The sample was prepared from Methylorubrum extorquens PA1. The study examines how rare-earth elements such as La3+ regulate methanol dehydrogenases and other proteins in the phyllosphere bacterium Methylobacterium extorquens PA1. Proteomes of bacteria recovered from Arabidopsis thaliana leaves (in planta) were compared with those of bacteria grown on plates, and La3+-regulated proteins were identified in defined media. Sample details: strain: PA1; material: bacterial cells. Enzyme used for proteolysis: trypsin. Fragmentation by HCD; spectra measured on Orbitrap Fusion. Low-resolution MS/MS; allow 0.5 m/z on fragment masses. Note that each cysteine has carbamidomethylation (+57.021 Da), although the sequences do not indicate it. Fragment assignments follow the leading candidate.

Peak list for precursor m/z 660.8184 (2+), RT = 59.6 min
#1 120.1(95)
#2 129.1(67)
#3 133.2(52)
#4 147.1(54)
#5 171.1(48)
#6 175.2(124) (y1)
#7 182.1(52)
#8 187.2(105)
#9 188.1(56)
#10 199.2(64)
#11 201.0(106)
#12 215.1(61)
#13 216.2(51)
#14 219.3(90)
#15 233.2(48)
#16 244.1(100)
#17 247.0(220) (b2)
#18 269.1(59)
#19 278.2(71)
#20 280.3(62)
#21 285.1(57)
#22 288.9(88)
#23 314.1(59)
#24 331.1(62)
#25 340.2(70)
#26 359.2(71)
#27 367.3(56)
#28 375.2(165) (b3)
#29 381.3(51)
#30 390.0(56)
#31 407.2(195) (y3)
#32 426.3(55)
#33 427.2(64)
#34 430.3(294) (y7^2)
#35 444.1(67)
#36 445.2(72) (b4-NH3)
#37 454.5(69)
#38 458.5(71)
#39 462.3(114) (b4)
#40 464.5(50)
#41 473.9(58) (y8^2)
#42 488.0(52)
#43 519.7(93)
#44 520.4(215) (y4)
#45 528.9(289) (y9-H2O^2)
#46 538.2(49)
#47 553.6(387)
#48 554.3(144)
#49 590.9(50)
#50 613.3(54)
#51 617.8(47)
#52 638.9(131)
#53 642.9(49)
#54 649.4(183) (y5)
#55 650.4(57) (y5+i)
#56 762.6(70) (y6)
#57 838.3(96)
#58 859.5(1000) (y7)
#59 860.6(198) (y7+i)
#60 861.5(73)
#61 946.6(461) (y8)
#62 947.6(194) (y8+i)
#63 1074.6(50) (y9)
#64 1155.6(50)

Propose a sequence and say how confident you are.
- MDQSPIELTMR | confident, 99%

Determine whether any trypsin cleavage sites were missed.
Count: 0.

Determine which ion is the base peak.
m/z 859.5 is due to y7, that is, the last 7 residues (PIELTMR), charge 1+.

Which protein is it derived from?
Heavy metal transporter (BK022_06545, A0A1S1PBE3), residues 1 to 11 (not unique: other genes encoding it, 2).